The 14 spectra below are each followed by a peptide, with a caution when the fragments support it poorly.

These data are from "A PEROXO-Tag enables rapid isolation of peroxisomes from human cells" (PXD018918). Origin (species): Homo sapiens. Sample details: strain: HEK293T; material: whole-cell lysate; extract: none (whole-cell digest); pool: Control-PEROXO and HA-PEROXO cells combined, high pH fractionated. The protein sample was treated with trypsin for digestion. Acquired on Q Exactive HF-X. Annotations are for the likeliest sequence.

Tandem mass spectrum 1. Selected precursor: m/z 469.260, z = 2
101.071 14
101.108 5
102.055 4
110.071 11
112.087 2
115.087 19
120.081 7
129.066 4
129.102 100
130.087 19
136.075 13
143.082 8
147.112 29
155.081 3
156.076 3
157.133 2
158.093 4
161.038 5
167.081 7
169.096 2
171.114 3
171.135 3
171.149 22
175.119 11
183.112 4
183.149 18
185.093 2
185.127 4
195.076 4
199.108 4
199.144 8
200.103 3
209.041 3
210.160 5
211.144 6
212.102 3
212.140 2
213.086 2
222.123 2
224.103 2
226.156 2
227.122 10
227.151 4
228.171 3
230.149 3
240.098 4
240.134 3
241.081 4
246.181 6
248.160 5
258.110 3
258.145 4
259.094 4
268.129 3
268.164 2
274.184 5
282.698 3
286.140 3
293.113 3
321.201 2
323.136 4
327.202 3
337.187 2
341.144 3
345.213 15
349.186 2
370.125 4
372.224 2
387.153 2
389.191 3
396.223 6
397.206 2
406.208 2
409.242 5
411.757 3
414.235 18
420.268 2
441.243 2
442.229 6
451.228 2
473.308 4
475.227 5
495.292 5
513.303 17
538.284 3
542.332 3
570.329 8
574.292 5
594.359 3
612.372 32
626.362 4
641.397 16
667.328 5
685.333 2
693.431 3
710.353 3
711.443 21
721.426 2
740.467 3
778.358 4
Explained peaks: nothing assigned
Proposed sequence: not identified
Observed mass: 936.505 Da

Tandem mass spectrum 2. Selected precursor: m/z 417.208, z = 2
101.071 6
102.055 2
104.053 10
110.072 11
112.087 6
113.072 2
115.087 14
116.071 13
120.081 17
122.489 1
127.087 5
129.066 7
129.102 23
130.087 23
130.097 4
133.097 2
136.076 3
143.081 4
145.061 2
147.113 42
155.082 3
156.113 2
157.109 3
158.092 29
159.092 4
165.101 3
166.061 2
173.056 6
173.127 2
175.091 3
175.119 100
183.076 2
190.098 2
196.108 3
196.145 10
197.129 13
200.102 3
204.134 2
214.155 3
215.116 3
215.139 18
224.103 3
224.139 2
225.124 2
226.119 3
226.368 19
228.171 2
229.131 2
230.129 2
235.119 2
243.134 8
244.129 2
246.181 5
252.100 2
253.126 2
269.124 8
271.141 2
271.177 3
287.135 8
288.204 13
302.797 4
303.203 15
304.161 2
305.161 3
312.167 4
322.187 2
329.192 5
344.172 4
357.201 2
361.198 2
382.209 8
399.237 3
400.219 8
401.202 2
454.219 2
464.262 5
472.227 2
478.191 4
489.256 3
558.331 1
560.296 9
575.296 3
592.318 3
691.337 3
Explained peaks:
- 175.119: y1
- 158.092: y1-NH3
- 115.087: a2
- 104.053: immonium M
- 560.296: y4
- 101.071: immonium Q
- 112.087: immonium R-NH3
- 159.092: immonium W
- 143.081: b2
- 344.172: y2-NH3
- 157.109: y1-H2O
- 691.337: y5
- 489.256: y3
- 361.198: y2
- 472.227: y3-NH3
Proposed sequence: AAMAQWR - 65%; or anything else - 35%
Observed mass: 832.401 Da

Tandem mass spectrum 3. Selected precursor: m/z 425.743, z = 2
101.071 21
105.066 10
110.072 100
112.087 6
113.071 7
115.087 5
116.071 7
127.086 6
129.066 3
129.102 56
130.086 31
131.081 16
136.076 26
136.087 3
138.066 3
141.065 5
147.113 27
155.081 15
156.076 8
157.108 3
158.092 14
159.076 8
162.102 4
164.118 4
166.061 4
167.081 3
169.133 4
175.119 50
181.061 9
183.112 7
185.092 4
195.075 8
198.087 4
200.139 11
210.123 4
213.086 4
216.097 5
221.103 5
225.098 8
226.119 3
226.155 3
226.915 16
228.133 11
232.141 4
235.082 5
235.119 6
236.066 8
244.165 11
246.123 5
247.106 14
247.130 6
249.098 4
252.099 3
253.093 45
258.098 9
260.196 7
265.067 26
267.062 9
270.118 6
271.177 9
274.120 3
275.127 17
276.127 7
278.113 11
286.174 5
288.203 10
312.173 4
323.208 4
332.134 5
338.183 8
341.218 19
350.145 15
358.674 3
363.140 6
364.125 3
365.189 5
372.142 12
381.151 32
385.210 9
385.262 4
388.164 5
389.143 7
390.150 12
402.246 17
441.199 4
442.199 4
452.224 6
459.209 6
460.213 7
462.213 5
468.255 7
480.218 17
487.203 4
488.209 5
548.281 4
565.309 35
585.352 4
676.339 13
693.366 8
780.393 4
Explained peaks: nothing assigned
Proposed sequence: no confident match
Observed mass: 849.471 Da

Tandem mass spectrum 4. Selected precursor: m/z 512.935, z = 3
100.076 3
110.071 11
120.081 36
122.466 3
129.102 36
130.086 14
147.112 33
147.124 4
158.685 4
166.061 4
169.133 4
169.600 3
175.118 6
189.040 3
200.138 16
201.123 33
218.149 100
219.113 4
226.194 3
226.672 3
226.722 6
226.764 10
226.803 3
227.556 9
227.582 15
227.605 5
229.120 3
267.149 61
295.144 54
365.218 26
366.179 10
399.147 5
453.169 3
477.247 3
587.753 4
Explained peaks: nothing assigned
Proposed sequence: not identified
Observed mass: 1535.783 Da

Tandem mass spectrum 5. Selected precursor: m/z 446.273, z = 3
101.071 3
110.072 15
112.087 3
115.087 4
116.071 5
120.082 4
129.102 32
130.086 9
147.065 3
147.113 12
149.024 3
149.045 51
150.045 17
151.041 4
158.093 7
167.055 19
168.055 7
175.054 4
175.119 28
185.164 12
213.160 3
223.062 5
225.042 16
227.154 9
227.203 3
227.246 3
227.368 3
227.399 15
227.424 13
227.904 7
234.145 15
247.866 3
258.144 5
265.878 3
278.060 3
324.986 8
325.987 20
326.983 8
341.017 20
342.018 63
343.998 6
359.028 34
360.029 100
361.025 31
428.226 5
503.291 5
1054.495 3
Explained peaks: nothing assigned
Proposed sequence: unidentified
Observed mass: 1335.797 Da

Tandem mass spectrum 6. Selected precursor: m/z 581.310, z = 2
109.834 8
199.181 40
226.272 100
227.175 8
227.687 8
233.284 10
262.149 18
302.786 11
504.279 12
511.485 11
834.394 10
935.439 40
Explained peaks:
- 935.439: y9
- 199.181: a2
- 504.279: y4
- 834.394: y8
- 227.175: b2
Proposed sequence: LITGASDSELR - 85%; or anything else - 15%
Backbone bonds with an ion: 3 of 10
Observed mass: 1160.605 Da

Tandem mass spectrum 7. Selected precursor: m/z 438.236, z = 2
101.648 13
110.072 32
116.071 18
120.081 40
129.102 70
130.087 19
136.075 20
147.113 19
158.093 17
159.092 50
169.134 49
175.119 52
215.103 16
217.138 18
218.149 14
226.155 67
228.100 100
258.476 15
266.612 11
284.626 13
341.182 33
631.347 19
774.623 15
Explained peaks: nothing assigned
Proposed sequence: unidentified
Observed mass: 874.457 Da

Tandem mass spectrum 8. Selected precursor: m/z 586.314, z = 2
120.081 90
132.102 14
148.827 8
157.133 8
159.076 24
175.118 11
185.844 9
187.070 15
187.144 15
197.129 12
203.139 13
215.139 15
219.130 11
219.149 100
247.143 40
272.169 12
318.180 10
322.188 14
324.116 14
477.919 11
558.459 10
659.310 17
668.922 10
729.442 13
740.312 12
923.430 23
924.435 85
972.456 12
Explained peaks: nothing assigned
Proposed sequence: none found
Observed mass: 1170.613 Da

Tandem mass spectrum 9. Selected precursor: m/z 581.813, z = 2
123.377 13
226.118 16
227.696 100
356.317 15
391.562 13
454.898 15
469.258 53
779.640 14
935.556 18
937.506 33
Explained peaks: nothing assigned
Proposed sequence: no reliable match
Observed mass: 1161.611 Da

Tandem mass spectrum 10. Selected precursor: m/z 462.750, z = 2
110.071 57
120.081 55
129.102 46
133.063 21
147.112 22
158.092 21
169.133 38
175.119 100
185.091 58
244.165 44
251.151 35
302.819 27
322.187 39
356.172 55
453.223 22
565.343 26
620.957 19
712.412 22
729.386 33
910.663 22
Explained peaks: nothing assigned
Proposed sequence: not identified
Observed mass: 923.485 Da

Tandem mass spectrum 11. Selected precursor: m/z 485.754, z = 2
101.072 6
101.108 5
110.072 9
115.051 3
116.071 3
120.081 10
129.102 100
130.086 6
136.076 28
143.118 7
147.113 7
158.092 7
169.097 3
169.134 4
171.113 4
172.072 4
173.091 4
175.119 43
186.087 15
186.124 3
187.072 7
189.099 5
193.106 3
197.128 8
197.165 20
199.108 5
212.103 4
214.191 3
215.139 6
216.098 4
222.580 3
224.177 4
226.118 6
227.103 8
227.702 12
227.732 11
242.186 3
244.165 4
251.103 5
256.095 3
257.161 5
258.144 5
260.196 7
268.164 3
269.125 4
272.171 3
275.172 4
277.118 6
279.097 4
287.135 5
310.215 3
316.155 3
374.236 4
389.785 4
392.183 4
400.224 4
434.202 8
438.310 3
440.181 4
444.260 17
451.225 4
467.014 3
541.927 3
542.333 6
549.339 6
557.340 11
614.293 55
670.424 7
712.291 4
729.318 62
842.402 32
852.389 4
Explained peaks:
- 729.318: y5
- 614.293: y4
- 175.119: y1
- 842.402: y6
- 136.076: immonium Y
- 120.081: immonium F
- 434.202: y3-NH3
- 158.092: y1-NH3
- 287.135: y2-NH3
- 101.108: a1
- 451.225: y3
- 224.177: b2-H2O
- 440.181: internal YFE
- 392.183: internal IDY
- 712.291: y5-NH3
- 242.186: b2
- 214.191: a2
Proposed sequence: KIDYFER - 90%
Backbone bonds with an ion: 5 of 6
Observed mass: 969.493 Da

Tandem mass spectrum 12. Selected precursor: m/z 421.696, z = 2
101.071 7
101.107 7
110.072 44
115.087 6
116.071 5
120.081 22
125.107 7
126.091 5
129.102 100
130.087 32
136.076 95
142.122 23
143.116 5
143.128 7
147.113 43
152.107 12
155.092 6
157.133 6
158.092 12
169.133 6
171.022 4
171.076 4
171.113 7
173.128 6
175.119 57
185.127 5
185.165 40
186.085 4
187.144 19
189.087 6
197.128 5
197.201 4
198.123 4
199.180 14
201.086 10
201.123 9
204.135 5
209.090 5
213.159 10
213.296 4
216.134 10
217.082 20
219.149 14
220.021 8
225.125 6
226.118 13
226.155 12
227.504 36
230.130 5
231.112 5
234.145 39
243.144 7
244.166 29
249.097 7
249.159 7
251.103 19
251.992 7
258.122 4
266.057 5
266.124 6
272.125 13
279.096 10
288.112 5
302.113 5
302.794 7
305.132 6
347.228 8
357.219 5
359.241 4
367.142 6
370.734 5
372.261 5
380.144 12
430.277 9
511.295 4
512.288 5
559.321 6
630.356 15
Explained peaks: nothing assigned
Proposed sequence: no peptide assigned
Observed mass: 841.377 Da

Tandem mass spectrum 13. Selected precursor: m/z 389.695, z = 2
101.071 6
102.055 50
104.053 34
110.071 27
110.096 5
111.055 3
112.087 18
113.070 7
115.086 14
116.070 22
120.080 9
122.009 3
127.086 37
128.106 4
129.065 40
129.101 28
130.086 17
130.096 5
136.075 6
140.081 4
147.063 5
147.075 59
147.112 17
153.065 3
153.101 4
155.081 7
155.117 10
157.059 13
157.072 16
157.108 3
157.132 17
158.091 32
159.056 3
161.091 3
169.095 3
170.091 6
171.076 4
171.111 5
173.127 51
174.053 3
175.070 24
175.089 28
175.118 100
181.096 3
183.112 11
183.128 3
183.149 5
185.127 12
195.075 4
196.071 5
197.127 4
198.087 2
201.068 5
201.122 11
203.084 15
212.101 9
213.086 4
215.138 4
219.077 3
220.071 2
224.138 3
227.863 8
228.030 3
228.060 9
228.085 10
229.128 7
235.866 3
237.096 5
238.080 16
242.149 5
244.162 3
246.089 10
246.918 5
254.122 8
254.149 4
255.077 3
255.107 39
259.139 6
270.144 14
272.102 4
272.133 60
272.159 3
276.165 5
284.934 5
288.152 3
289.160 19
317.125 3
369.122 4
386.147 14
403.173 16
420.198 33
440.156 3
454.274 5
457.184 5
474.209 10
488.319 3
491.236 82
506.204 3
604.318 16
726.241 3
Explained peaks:
- 175.118: y1
- 491.236: y4
- 272.133: y2-NH3
- 147.075: a2
- 104.053: immonium M
- 420.198: y3
- 158.091: y1-NH3
- 175.070: b2
- 289.160: y2
- 112.087: immonium R-NH3
- 403.173: y3-NH3
- 604.318: y5
- 270.144: b3-H2O
- 157.059: b2-H2O
- 474.209: y4-NH3
- 254.149: internal SLA-H2O
- 317.125: internal AMN
- 272.159: internal SLA
- 157.108: y1-H2O
- 288.152: b3
Proposed sequence: SSLAMNR - 65%; or anything else - 35%
Observed mass: 777.375 Da

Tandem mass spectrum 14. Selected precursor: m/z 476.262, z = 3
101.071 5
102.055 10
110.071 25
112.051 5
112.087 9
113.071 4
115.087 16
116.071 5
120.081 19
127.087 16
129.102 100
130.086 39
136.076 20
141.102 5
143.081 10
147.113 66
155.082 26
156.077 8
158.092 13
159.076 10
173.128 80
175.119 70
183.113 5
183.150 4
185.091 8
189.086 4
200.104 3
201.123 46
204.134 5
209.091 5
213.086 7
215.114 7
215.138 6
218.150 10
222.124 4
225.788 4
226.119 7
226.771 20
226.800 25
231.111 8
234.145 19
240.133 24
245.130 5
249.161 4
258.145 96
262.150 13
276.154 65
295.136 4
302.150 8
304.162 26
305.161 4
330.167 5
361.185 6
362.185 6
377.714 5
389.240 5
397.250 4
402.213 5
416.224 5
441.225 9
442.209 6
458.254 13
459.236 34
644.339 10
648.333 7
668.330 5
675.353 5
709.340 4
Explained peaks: nothing assigned
Proposed sequence: no reliable match
Observed mass: 1425.764 Da